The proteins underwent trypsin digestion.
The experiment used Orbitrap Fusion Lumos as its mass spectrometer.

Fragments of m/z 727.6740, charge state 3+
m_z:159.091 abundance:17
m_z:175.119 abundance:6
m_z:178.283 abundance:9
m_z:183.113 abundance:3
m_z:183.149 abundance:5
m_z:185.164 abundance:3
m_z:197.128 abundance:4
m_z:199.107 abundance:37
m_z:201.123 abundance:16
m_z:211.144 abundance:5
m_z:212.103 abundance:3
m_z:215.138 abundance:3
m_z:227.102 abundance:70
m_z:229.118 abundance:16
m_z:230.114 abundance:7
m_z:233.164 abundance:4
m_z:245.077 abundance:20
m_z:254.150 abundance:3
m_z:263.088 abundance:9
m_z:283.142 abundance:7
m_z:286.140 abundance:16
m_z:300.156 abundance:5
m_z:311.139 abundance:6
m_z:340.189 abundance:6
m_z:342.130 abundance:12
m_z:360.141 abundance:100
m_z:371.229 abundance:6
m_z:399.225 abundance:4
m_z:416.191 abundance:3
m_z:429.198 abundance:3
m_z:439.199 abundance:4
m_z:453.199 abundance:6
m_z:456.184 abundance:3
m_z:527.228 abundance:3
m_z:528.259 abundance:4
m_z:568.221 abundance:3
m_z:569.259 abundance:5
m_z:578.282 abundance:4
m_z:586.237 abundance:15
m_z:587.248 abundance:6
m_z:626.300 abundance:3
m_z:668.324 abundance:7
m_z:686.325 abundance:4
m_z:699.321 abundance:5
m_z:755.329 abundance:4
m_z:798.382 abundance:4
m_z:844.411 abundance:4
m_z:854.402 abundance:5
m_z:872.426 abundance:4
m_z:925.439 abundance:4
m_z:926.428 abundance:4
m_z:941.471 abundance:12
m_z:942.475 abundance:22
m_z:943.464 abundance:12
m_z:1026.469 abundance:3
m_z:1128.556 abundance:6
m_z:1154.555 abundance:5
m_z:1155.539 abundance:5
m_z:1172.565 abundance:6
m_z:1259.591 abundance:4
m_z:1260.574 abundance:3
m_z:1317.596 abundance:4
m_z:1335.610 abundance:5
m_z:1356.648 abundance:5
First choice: VEGIEGTWATQYFLPEPED
ID confidence: 99%
PTMs: none | Chemical formula: C100H141N21O34 | Calculated monoisotopic mass: 2179.9950 Da | Mass error: +2.4 ppm | Bonds covered: 13 of 18 | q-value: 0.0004
Peak labels:
m_z:159.091 abundance:17 ann:immonium W
m_z:175.119 abundance:6 ann:?
m_z:178.283 abundance:9 ann:?
m_z:183.113 abundance:3 ann:?
m_z:183.149 abundance:5 ann:internal LP-CO
m_z:185.164 abundance:3 ann:?
m_z:197.128 abundance:4 ann:?
m_z:199.107 abundance:37 ann:internal PE-CO
m_z:201.123 abundance:16 ann:a2
m_z:211.144 abundance:5 ann:internal LP
m_z:212.103 abundance:3 ann:internal TQ-H2O
m_z:215.138 abundance:3 ann:?
m_z:227.102 abundance:70 ann:internal PE
m_z:229.118 abundance:16 ann:b2
m_z:230.114 abundance:7 ann:internal TQ
m_z:233.164 abundance:4 ann:?
m_z:245.077 abundance:20 ann:y2-H2O
m_z:254.150 abundance:3 ann:?
m_z:263.088 abundance:9 ann:y2
m_z:283.142 abundance:7 ann:internal YF-CO
m_z:286.140 abundance:16 ann:b3
m_z:300.156 abundance:5 ann:internal EGI
m_z:311.139 abundance:6 ann:internal YF
m_z:340.189 abundance:6 ann:internal LPE
m_z:342.130 abundance:12 ann:y3-H2O
m_z:360.141 abundance:100 ann:y3
m_z:371.229 abundance:6 ann:a4
m_z:399.225 abundance:4 ann:b4
m_z:416.191 abundance:3 ann:internal GTWA
m_z:429.198 abundance:3 ann:internal EGIE
m_z:439.199 abundance:4 ann:internal QYF
m_z:453.199 abundance:6 ann:internal PEPE
m_z:456.184 abundance:3 ann:?
m_z:527.228 abundance:3 ann:?
m_z:528.259 abundance:4 ann:b5
m_z:568.221 abundance:3 ann:y5-H2O
m_z:569.259 abundance:5 ann:?
m_z:578.282 abundance:4 ann:?
m_z:586.237 abundance:15 ann:y5
m_z:587.248 abundance:6 ann:?
m_z:626.300 abundance:3 ann:?
m_z:668.324 abundance:7 ann:b7-H2O
m_z:686.325 abundance:4 ann:b7
m_z:699.321 abundance:5 ann:y6
m_z:755.329 abundance:4 ann:?
m_z:798.382 abundance:4 ann:?
m_z:844.411 abundance:4 ann:?
m_z:854.402 abundance:5 ann:b8-H2O
m_z:872.426 abundance:4 ann:b8
m_z:925.439 abundance:4 ann:b9-H2O
m_z:926.428 abundance:4 ann:?
m_z:941.471 abundance:12 ann:?
m_z:942.475 abundance:22 ann:?
m_z:943.464 abundance:12 ann:b9
m_z:1026.469 abundance:3 ann:b10-H2O
m_z:1128.556 abundance:6 ann:?
m_z:1154.555 abundance:5 ann:b11-H2O
m_z:1155.539 abundance:5 ann:b11-NH3
m_z:1172.565 abundance:6 ann:b11
m_z:1259.591 abundance:4 ann:?
m_z:1260.574 abundance:3 ann:?
m_z:1317.596 abundance:4 ann:b12-H2O
m_z:1335.610 abundance:5 ann:b12
m_z:1356.648 abundance:5 ann:?